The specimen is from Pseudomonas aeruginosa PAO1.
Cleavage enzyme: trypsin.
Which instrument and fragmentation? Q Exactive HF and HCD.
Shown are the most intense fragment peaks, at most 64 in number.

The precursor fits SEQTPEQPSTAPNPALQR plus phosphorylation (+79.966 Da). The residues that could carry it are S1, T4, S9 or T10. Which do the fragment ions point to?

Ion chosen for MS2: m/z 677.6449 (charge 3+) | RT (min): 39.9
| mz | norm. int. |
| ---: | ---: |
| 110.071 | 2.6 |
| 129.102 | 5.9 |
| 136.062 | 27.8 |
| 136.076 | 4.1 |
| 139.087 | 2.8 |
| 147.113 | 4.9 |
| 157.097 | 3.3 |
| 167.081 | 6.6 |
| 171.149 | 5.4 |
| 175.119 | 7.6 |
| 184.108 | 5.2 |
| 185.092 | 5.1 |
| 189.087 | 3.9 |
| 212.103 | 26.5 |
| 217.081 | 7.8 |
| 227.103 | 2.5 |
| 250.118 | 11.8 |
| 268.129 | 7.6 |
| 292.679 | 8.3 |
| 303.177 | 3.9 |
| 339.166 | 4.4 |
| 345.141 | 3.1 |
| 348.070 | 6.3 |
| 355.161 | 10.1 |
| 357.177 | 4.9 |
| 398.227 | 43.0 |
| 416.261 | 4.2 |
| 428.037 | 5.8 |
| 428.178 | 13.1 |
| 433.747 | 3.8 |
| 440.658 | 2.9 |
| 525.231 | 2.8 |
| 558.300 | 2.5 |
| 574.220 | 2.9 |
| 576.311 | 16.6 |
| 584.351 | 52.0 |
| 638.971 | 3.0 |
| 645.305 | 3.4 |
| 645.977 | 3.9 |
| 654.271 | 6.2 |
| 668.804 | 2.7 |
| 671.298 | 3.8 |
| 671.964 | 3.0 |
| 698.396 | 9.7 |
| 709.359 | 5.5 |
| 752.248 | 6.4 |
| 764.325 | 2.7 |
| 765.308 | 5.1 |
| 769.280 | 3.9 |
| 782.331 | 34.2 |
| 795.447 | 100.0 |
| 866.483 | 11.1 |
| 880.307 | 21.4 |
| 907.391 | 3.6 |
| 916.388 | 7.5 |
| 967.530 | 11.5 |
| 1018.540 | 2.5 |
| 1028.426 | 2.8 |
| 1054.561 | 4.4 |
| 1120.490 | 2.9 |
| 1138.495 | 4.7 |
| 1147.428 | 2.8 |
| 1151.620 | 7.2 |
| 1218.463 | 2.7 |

A fit to b2 at 217.081 and b3 at 345.141 is obtained with T4 and not with S1. The observation of y11++ at 576.311, b7 at 880.307 and y11 at 1151.620 is consistent with T4 and inconsistent with S9. What is seen for y11++ at 576.311, b7 at 880.307 and y9 at 967.530 fits T4 and does not fit T10. The modified site is T4, giving SEQT[Phospho]PEQPSTAPNPALQR.

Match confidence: near certain, 99%
Peak assignments: int(PS-CO) 157.10, int(PS-H2O) 167.08, y1 175.12, int(PN-CO) 184.11, int(PS) 185.09, a2 189.09, int(PN) 212.10, b2 217.08, int(PE) 227.10, y5++ 292.68, y2 303.18, b3 345.14, int(PEQ) 355.16, int(PSTA) 357.18, y7++ 398.23, y3 416.26, b4-H3PO4 428.18, y8++ 433.75, b5-H3PO4 525.23, y11++ 576.31, y5 584.35, b6-H3PO4 654.27, prec-NH3+++ 671.96, y6 698.40, b6 752.25, b7-H3PO4 782.33, y7 795.45, y8 866.48, b7 880.31, y9 967.53, y10 1054.56, b11-H3PO4 1138.50, b10-H2O 1147.43, y11 1151.62, b11-H2O 1218.46